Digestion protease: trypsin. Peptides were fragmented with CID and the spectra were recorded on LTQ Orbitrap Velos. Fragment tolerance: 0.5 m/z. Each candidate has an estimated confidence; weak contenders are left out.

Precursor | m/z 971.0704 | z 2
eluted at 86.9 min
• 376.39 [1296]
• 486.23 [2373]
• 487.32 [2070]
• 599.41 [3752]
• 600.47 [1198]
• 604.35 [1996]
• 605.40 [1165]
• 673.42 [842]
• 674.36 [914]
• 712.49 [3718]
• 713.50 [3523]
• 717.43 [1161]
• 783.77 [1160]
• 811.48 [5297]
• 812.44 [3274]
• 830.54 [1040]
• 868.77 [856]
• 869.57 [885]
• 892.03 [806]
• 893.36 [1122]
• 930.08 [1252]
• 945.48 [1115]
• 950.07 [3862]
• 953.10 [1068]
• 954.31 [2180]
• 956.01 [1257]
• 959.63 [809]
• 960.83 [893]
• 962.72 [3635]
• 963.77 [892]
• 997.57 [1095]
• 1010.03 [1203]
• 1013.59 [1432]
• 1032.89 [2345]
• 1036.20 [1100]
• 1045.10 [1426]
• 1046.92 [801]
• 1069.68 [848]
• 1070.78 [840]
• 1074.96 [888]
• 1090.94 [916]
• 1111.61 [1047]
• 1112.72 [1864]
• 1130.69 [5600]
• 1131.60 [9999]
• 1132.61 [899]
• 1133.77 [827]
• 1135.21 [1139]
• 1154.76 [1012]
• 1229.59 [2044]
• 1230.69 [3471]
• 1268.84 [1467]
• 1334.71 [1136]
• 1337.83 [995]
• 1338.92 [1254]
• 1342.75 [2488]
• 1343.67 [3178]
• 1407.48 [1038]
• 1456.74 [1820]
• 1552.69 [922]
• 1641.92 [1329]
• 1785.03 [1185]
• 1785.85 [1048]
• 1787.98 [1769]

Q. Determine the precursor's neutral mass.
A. Mass (neutral) 1940.126 Da, computed as (m/z − 1.00728) × 2.

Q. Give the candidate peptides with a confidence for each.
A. [TMT6plex]-AANILVGENLIC[Nethylmaleimide]K[TMT6plex], firm, 99%

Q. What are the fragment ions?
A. 376.39 is y1 | 486.23 is b3 | 599.41 is b4 | 600.47 is b4 isotope | 604.35 is y2 | 712.49 is b5 | 717.43 is y3 | 811.48 is b6 | 812.44 is b6 isotope | 830.54 is y4 | 997.57 is b8 | 1111.61 is b9 | 1130.69 is y7 | 1229.59 is y8 | 1337.83 is b11 | 1342.75 is y9